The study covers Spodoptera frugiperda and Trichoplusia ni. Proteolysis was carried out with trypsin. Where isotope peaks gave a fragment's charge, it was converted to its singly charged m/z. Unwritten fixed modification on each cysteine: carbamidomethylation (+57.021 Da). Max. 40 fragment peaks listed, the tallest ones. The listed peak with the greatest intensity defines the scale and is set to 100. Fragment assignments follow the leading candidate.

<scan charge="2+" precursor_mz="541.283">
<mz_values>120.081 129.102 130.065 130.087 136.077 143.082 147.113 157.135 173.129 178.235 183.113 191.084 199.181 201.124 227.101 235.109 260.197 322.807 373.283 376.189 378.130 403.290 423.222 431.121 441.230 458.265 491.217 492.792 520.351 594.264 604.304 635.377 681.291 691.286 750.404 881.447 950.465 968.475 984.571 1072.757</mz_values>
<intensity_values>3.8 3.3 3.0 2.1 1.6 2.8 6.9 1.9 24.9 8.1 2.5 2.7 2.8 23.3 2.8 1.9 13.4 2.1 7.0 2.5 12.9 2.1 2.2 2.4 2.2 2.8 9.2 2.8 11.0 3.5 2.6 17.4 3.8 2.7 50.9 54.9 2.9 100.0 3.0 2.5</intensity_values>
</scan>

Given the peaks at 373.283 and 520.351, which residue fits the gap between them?
Peak-to-peak difference 147.068; matches phenylalanine (F), residue mass 147.068.

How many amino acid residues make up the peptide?
A total of 9 residues.

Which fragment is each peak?
F immonium at 120.081, y1-H2O at 129.102, y1-NH3 at 130.087, y1 at 147.113, a2 at 173.129, b2-H2O at 183.113, b2 at 201.124, y2 at 260.197, y3 at 373.283, internal-DFI at 376.189, internal-N[Deamidated]DF at 378.130, y7^2+ at 441.230, internal-N[Deamidated]DFI at 491.217, y4 at 520.351, y5 at 635.377, y6 at 750.404, y7 at 881.447, y8-H2O at 950.465, y8 at 968.475

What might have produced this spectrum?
{"ISMN[Deamidated]DFIIK": "99%"}

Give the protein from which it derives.
dihydrolipoyllysine-residue acetyltransferase (LOC113507738, A0A7E5X265, Trichoplusia ni), residues 342 to 350.

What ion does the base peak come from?
The ion y8 accounts for m/z 968.475: the last 8 residues (SMNDFIIK), charge 1+.

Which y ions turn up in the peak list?
y1, y2, y3, y4, y5, y6, y7 and y8.

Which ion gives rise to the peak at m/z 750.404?
m/z 750.404: y6, the last 6 residues (NDFIIK), charge 1+.